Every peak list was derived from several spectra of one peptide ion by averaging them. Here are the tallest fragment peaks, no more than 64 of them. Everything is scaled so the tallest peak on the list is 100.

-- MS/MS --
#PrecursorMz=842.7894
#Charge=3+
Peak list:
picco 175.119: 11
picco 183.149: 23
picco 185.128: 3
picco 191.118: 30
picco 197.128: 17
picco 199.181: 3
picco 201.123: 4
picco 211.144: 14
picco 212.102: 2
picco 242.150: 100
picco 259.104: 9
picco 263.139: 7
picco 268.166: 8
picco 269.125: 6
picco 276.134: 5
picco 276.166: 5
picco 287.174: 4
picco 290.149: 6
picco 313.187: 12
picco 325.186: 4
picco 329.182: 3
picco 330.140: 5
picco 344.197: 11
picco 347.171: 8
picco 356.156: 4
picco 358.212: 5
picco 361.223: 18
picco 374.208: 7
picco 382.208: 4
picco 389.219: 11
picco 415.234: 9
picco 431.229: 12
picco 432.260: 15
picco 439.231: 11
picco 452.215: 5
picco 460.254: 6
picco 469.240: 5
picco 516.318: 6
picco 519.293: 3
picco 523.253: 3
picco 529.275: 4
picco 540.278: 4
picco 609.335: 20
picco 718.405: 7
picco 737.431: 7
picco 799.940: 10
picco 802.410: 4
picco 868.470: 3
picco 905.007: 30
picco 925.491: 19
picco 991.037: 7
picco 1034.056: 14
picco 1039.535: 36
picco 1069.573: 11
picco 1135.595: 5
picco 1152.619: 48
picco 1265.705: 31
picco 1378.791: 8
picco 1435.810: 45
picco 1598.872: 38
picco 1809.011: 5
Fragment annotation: 175.12 is y1; 183.15 is internal PI-CO; 185.13 is internal LA; 211.14 is internal PI; 212.10 is internal NP; 242.15 is b3; 259.10 is internal SGN; 269.13 is internal GNP; 276.17 is y2; 290.15 is internal AFA; 325.19 is internal NPI; 330.14 is internal ASGN; 356.16 is internal SGNP; 361.22 is a4; 374.21 is internal PIY; 382.21 is internal GNPI; 389.22 is b4; 431.23 is internal PIYG; 432.26 is a5; 439.23 is y3; 460.25 is b5; 529.28 is b6-H2O; 609.34 is y5; 718.41 is y13++; 737.43 is y6; 799.94 is y14++; 868.47 is y7; 905.01 is y16++; 925.49 is y8; 1034.06 is y19++; 1039.54 is y9; 1069.57 is y20++; 1135.60 is y10-NH3; 1152.62 is y10; 1265.71 is y11; 1378.79 is y12; 1435.81 is y13; 1598.87 is y14; 1809.01 is y16
Call: GLAFASGNPIYGLILNGMKGLYTR (confidence 99%)
Modifications: none
Formula: C116H184N30O31S
Monoisotopic mass: 2525.3465 Da
Explained intensity: 79%
Cleavages seen: 17 of 23

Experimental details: The sample was obtained from Escherichia coli. Fragmentation type: HCD.